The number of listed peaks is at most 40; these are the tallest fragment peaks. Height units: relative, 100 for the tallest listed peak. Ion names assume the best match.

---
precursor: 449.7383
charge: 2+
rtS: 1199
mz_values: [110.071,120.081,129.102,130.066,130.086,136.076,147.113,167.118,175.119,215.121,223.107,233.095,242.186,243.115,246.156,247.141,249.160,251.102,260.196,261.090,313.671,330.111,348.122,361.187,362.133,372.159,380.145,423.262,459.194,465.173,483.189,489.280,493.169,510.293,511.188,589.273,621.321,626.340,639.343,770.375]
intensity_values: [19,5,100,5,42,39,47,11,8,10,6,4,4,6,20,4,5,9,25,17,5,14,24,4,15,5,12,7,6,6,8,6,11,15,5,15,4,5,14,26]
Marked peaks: 147.113 -> y1 +K, 260.196 -> y2 +L, 423.262 -> y3 +Y, 510.293 -> y4 +S, 639.343 -> y5 +E, 770.375 -> y6 +M, 129.102 -> y1-H2O, 130.086 -> y1-NH3, 242.186 -> y2-H2O, 247.141 -> y4-NH3++, 621.321 -> y5-H2O, 243.115 -> b2-NH3, 372.159 -> b3-NH3, 459.194 -> b4-NH3, 361.187 -> a3, 223.107 -> internal SY-CO, 233.095 -> internal ME-CO, 251.102 -> internal SY, 261.090 -> internal ME, 330.111 -> internal MES-H2O, 348.122 -> internal MES, 362.133 -> internal ESY-H2O, 380.145 -> internal ESY, 511.188 -> internal MESY, 136.076 -> immonium Y
Assignment: KMESYLK
ID confidence: secure
Modifications: none
Error: -1.0 ppm
Neutral mass: 897.462 Da
Stretches of unproven order: none

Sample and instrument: Fragmentation used: HCD. The sample consists of synthetic peptides.